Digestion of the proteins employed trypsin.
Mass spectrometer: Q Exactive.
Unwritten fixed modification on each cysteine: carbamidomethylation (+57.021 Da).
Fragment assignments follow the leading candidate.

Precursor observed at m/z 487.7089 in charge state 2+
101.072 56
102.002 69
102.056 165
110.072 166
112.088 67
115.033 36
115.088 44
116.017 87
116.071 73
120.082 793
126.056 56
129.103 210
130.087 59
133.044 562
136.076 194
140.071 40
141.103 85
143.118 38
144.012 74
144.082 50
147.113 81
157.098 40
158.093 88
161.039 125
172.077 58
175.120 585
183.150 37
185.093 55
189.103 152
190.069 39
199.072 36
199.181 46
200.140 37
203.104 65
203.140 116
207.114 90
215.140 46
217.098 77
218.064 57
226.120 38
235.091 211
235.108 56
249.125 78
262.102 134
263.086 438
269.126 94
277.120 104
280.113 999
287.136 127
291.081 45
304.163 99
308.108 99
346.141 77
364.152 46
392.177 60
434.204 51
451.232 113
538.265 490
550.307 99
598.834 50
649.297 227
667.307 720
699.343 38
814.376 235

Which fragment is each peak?
102.056 immonium E, 112.088 immonium R-NH3, 120.082 immonium F, 133.044 a1, 158.093 y1-NH3, 175.120 y1, 207.114 internal SF-CO, 217.098 internal SF-H2O, 235.108 internal SF, 249.125 internal FE-CO, 277.120 internal FE, 280.113 a2, 287.136 y2-NH3, 304.163 y2, 308.108 b2, 346.141 internal FES-H2O, 364.152 internal FES, 434.204 y3-NH3, 451.232 y3, 538.265 y4, 649.297 y5-H2O, 667.307 y5, 814.376 y6

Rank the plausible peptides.
CFESFER, 99%

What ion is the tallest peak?
m/z: 280.113 | Ion: a2 | Description: the first 2 residues (CF), charge 1+, minus CO

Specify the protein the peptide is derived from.
SMB domain-containing protein (F6VTD3), residues 74 to 80.

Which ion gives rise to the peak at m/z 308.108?
At m/z 308.108: b2, corresponding to the first 2 residues (CF), charge 1+.

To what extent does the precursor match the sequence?
The calculated m/z comes out at 487.7055, for an error of +7.1 ppm.